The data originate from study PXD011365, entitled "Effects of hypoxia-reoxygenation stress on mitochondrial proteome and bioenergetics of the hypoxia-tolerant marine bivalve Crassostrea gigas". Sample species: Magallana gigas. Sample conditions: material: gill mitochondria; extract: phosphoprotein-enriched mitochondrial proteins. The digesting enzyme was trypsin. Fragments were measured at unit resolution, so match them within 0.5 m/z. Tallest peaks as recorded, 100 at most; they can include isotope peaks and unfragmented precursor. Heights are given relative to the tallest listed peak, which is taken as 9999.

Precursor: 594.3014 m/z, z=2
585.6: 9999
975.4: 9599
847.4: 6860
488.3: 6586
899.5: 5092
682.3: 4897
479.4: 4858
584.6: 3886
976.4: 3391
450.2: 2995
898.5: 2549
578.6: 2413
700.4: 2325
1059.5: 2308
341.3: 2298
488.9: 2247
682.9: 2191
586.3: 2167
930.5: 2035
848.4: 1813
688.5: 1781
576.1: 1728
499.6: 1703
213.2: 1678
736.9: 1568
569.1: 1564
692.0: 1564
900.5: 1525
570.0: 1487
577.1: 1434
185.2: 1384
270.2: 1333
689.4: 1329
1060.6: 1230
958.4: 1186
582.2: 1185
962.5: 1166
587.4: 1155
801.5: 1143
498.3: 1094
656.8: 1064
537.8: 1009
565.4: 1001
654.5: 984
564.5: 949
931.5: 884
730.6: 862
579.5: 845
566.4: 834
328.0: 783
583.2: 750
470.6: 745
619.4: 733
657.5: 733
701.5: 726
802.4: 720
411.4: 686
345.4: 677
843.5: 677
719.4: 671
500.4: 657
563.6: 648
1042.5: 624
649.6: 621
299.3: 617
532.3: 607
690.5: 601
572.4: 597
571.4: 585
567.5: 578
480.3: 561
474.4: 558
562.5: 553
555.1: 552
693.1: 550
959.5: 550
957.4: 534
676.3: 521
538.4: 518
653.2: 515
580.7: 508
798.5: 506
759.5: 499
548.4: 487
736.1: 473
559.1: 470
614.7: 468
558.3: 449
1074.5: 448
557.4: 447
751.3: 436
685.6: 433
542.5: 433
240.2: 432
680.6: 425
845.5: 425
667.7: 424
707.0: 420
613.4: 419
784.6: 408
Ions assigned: 185.2 -> a2, 213.2 -> b2, 341.3 -> b3, 411.4 -> y3, 479.4 -> y8-18^2, 488.3 -> b4, 498.3 -> y4, 537.8 -> y9^2, 585.6 -> precursor-18^2, 586.3 -> b5-17, 700.4 -> y6, 701.5 -> y6 iso1, 847.4 -> y7, 848.4 -> y7 iso1, 957.4 -> y8-18, 958.4 -> y8-17, 959.5 -> y8-17 iso1, 975.4 -> y8, 976.4 -> y8 iso1, 1074.5 -> y9
Match: IVQFDSSYTK
Probability correct: 0.99
Other possibilities: none in contention
Mods: none; Molecular formula: C54H82N12O18; Calculated mass: 1186.5870 Da; Error: +1.0 ppm; Bonds covered: 6 of 9; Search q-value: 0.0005; Taxon: Magallana gigas; Measured neutral mass: 1186.588 Da; Stretches of unproven order: D5-S6, Y8-K10